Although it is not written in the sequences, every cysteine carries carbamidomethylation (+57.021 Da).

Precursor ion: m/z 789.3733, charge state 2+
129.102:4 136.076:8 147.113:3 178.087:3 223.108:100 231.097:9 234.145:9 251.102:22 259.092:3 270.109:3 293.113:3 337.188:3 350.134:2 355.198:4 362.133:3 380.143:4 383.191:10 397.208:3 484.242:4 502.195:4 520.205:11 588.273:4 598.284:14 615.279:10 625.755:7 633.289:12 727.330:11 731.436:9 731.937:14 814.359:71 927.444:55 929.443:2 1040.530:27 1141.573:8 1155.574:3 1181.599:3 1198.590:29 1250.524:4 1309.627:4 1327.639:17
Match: SYEGTLISENSYSK (prob. 0.99)
Theoretical neutral mass: 1576.7257 Da
Precursor mass error: +4.0 ppm
Share of listed intensity explained: 82%
Observed mass: 1576.732 Da
Peak labels: 129.102: y1-H2O | 136.076: imm Y | 147.113: y1 | 223.108: a2 | 234.145: y2 | 251.102: b2 | 293.113: internal YE | 350.134: internal YEG | 362.133: b3-H2O | 380.143: b3 | 397.208: y3 | 484.242: y4 | 520.205: b5-H2O | 598.284: y5 | 633.289: b6-H2O | 727.330: y6 | 814.359: y7 | 927.444: y8 | 1040.530: y9 | 1141.573: y10 | 1198.590: y11 | 1309.627: y12-H2O | 1327.639: y12

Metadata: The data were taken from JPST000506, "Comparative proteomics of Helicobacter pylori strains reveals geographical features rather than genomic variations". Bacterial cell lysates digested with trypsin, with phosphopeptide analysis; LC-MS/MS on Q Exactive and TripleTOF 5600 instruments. Conditions of this sample: organism: Helicobacter pylori. Digestion was done with trypsin.